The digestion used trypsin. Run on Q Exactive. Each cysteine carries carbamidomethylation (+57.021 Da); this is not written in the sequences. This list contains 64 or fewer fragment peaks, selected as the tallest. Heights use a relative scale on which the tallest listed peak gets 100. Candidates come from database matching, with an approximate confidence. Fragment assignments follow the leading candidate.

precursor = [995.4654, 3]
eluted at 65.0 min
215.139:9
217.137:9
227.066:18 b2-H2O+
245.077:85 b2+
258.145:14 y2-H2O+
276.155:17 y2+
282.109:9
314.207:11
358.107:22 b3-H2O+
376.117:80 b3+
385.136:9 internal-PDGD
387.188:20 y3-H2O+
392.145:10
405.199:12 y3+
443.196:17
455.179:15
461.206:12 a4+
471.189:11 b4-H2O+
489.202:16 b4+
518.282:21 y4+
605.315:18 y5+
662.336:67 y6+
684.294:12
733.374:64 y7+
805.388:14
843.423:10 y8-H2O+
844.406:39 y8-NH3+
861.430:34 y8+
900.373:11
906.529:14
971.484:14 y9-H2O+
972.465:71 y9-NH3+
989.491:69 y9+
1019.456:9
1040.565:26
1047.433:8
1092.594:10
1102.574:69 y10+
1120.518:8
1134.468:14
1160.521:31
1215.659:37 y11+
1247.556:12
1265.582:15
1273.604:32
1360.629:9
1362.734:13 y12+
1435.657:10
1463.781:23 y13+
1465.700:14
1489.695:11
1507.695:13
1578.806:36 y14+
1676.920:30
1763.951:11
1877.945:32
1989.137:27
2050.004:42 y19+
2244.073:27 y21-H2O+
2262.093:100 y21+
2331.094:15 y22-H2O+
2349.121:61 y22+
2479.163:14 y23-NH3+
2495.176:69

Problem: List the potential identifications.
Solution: EDMIFSPDGDGNKDTFLIQQAGSLEEK
Match probability: 99%

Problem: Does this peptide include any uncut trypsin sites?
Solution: 1, located after K13.

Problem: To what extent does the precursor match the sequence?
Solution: A theoretical m/z of 995.4658 puts the error at -0.4 ppm.

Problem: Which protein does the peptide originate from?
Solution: OmpA family protein (FUT82_09680, A0AAE6ITW8, Treponema phagedenis), residues 478 to 504; the same sequence is also encoded elsewhere (other genes: 1).